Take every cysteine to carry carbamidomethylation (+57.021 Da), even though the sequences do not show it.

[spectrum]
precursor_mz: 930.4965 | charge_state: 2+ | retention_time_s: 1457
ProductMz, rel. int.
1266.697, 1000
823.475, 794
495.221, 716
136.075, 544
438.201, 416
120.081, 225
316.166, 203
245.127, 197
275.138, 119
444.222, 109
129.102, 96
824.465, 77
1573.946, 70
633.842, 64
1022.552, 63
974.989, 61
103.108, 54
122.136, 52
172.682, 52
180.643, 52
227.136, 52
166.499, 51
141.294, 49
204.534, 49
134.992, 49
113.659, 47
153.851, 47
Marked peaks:
823.475  y7
1266.697  y11
633.842  y11²⁺
275.138  b2
438.201  b3
495.221  b4
245.127  internal PF
316.166  internal PFA
444.222  internal PFAQ
120.081  F immonium
136.075  Y immonium
Possible sequences:
  (+27.99)-VFYGVPFAQPPVNQLR | tentative
Measured neutral mass: 1858.978 Da

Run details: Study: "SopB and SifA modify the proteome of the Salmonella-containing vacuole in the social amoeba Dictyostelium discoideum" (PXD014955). Species in the dataset: Dictyostelium discoideum and Salmonella enterica subsp. enterica serovar Typhimurium str. 14028S. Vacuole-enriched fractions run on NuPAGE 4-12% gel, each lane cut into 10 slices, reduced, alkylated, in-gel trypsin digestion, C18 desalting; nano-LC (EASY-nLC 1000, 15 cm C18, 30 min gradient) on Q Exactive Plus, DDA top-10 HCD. Experimental condition: fraction: gel slice 5. Enzyme: trypsin. The spectra were recorded with HCD fragmentation.